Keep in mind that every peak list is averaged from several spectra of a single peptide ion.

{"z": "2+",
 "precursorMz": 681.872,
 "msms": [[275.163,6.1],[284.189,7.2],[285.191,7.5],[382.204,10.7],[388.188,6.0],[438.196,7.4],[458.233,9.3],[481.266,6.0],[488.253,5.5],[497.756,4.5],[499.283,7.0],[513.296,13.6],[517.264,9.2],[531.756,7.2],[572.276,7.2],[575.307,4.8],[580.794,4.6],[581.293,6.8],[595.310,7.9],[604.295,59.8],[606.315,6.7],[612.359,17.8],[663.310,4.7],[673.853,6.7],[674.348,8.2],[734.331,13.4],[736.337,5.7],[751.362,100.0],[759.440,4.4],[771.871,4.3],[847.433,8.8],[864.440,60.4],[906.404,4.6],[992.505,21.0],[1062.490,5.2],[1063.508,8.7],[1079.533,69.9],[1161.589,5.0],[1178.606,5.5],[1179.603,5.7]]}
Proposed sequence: ALVSQLFSNQQK (0.99)
Chemical formula: C60H99N17O19; Theoretical neutral mass: 1361.7303 Da; Backbone bonds with an ion: 8 of 11
Fragment annotation: y_2+ +QK 275.16, y_4+ +NQ 517.26, y_5+ +S 604.30, y_6+ +F 751.36, y_7+ +L 864.44, y_8+ +Q 992.51, y_9+ +S 1079.53, y_10+ +V 1178.61, b_3+ +ALV 284.19, b_5+ +SQ 499.28, b_6+ +L 612.36, b_7+ +F 759.44, y_6-NH3+ 734.33, y_7-NH3+ 847.43, y_8-NH3++ 488.25, y_9-NH3+ 1062.49, y_9-NH3++ 531.76, y_10-NH3+ 1161.59, y_10-H2O++ 580.79, y_10-NH3++ 581.29, b_5-H2O+ 481.27, y_10+ iso1 1179.60

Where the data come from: The sample is from Zea mays. Fragmentation | CID.